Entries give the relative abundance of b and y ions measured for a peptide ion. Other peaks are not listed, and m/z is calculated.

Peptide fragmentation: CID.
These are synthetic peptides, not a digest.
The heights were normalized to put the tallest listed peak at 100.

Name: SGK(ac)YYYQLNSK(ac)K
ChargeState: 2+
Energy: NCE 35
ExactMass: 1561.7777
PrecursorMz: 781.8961
data:
  315.1663: 53  # b3
  317.2183: 7  # y2
  404.2504: 22  # y3
  478.2296: 24  # b4
  518.2933: 44  # y4
  623.7906: 13  # b10++
  624.8166: 1  # y9++
  631.3774: 36  # y5
  641.2930: 39  # b5
  709.8694: 29  # y10++
  738.3801: 2  # y11++
  759.4359: 56  # y6
  804.3563: 20  # b6
  922.4993: 98  # y7
  932.4149: 19  # b7
  1045.4989: 39  # b8
  1085.5626: 100  # y8
  1159.5419: 17  # b9
  1246.5739: 6  # b10
  1248.6259: 82  # y9
  1416.6794: 12  # b11

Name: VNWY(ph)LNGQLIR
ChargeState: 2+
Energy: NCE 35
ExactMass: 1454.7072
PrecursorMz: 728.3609
data:
  214.1186: 2  # b2
  288.2030: 9  # y2
  400.1979: 6  # b3
  401.2871: 21  # y3
  529.3456: 6  # y4
  586.3671: 27  # y5
  621.8052: 100  # y9++
  643.2276: 19  # b4
  678.8267: 13  # y10++
  700.4100: 58  # y6
  756.3116: 12  # b5
  813.4941: 32  # y7
  870.3546: 12  # b6
  927.3760: 4  # b7
  1055.4346: 8  # b8
  1056.5238: 29  # y8
  1168.5187: 8  # b9
  1242.6030: 15  # y9
  1281.6028: 17  # b10

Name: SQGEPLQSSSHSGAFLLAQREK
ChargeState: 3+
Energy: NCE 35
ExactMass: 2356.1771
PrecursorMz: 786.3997
data:
  402.1619: 4  # b4
  631.3522: 2  # y5
  722.3888: 2  # y13++
  740.3574: 1  # b7
  744.4363: 2  # y6
  750.8393: 1  # b15++
  765.9048: 3  # y14++
  809.4208: 10  # y15++
  863.9234: 1  # b17++
  873.4501: 7  # y16++
  914.4214: 1  # b9
  929.9921: 2  # y17++
  978.5185: 100  # y18++
  1043.0398: 3  # y19++
  1071.5505: 35  # y20++

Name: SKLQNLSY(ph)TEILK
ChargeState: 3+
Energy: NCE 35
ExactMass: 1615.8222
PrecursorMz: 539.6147
data:
  216.1343: 17  # b2
  260.1969: 8  # y2
  286.1635: 3  # b5++
  302.1892: 2  # y5++
  329.2183: 58  # b3
  342.7056: 33  # b6++
  373.2809: 10  # y3
  386.2216: 26  # b7++
  423.7041: 6  # y6++
  457.2769: 25  # b4
  467.2201: 100  # y7++
  502.3235: 11  # y4
  507.7364: 20  # b8++
  523.7621: 31  # y8++
  558.2603: 4  # b9++
  571.3198: 38  # b5
  580.7836: 56  # y9++
  603.3712: 37  # y5
  622.7816: 7  # b10++
  644.8129: 9  # y10++
  679.3236: 15  # b11++
  684.4039: 33  # b6
  701.3549: 45  # y11++
  735.8657: 7  # b12++
  765.4024: 4  # y12++
  771.4359: 9  # b7
  846.4009: 52  # y6
  933.4329: 68  # y7
  1046.5170: 1  # y8
  1244.5559: 1  # b10

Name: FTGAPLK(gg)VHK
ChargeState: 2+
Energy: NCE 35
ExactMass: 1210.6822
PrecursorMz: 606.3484
data:
  249.1234: 9  # b2
  284.1717: 4  # y2
  306.1448: 9  # b3
  377.1819: 15  # b4
  383.2401: 5  # y3
  418.2610: 25  # y6++
  453.7796: 6  # y7++
  474.2347: 1  # b5
  482.2903: 49  # y8++
  533.2957: 23  # b9++
  587.3188: 5  # b6
  625.3780: 6  # y4
  738.4621: 3  # y5
  829.4567: 5  # b7
  835.5148: 100  # y6
  906.5519: 4  # y7
  928.5251: 6  # b8
  963.5734: 19  # y8
  1064.6211: 2  # y9
  1065.5840: 7  # b9

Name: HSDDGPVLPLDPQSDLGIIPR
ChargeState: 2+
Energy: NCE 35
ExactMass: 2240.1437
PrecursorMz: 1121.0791
data:
  385.2558: 2  # y3
  455.1521: 9  # b4
  512.1736: 2  # b5
  555.3613: 2  # y5
  668.4454: 15  # y6
  708.2947: 9  # b7
  710.8934: 2  # y13++
  783.4723: 1  # y7
  821.3788: 40  # b8
  870.5043: 1  # y8
  894.0067: 1  # y17++
  918.4316: 2  # b9
  928.9549: 1  # b18++
  998.5629: 1  # y9
  1031.5156: 6  # b10
  1034.0233: 2  # b20++
  1052.5497: 1  # y20++
  1095.6157: 100  # y10
  1146.5426: 51  # b11
  1210.6426: 8  # y11
  1323.7267: 4  # y12
  1420.7794: 69  # y13
  1533.8635: 13  # y14
  1573.7129: 7  # b15
  1632.9319: 1  # y15
  1686.7970: 2  # b16
  1729.9847: 3  # y16
  1787.0061: 13  # y17
  1856.9025: 3  # b18
  1902.0331: 3  # y18
  1969.9866: 3  # b19

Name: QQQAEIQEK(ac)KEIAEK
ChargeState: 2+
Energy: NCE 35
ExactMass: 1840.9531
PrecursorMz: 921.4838
data:
  276.1554: 6  # y2
  347.1925: 38  # y3
  385.1830: 5  # b3
  456.2201: 3  # b4
  460.2766: 38  # y4
  508.7848: 1  # y8++
  563.2804: 1  # b9++
  585.2627: 11  # b5
  589.3192: 39  # y5
  627.3279: 1  # b10++
  629.3561: 10  # y10++
  691.8492: 4  # b11++
  693.8774: 13  # y11++
  698.3468: 10  # b6
  717.4141: 37  # y6
  729.3959: 19  # y12++
  748.3912: 3  # b12++
  783.9097: 23  # b13++
  793.4252: 48  # y13++
  826.4053: 9  # b7
  848.4310: 54  # b14++
  857.4545: 29  # y14++
  887.5197: 60  # y7
  955.4479: 13  # b8
  1016.5623: 58  # y8
  1125.5535: 16  # b9
  1144.6208: 100  # y9
  1253.6484: 8  # b10
  1257.7048: 95  # y10
  1382.6910: 12  # b11
  1386.7474: 48  # y11
  1457.7845: 31  # y12
  1495.7751: 32  # b12
  1566.8123: 15  # b13
  1585.8431: 19  # y13
  1695.8549: 5  # b14